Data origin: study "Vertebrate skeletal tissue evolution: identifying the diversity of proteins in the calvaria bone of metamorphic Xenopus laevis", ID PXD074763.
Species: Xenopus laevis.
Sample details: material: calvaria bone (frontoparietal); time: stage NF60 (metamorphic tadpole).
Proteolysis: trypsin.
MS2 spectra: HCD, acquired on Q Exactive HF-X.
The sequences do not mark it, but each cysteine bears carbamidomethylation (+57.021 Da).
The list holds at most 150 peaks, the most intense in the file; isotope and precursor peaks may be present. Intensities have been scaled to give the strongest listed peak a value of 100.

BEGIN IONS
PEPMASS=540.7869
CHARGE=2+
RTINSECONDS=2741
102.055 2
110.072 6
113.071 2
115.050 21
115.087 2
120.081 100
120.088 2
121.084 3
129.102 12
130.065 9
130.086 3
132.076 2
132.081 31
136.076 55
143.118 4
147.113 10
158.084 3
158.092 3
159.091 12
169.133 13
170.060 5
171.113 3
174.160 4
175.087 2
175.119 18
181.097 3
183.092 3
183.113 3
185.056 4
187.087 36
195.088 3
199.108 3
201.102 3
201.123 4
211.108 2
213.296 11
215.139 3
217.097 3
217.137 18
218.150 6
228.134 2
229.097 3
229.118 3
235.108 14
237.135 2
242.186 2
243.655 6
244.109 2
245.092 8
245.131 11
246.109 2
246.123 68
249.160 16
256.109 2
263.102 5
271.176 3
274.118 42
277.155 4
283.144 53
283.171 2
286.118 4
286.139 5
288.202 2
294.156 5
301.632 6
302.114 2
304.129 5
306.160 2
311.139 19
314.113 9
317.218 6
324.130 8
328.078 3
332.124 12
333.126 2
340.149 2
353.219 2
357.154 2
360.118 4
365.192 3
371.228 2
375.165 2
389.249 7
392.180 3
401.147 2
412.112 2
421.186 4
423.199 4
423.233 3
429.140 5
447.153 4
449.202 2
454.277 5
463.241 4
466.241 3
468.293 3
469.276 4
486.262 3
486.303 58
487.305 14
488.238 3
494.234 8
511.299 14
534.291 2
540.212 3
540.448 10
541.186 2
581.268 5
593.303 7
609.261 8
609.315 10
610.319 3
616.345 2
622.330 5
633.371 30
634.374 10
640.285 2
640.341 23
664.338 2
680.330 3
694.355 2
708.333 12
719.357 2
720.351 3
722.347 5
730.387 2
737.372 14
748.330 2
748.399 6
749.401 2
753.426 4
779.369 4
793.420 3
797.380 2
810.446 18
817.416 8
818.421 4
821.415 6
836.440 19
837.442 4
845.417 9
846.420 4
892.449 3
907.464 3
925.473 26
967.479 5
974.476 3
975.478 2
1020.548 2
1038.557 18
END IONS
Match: LMVQWFTR
Certainty: 98%
Modified residues: none | Theoretical neutral mass: 1079.5586 Da | Mass error: +0.6 ppm | Cleavages seen: 6 of 7 | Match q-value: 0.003 | Measured neutral mass: 1079.559 Da | Stretches of unproven order: F6-T7
Matched peaks:
| m/z | ion |
|---|---|
| 120.081 | immonium F |
| 121.084 | immonium F isotope |
| 158.092 | y1-NH3 |
| 159.091 | immonium W |
| 175.119 | y1 |
| 217.137 | a2 |
| 245.131 | b2 |
| 423.233 | y3 |
| 609.315 | y4 |
| 610.319 | y4 isotope |
| 719.357 | y5-H2O |
| 720.351 | y5-NH3 |
| 737.372 | y5 |
| 836.440 | y6 |
| 837.442 | y6 isotope |
| 967.479 | y7 |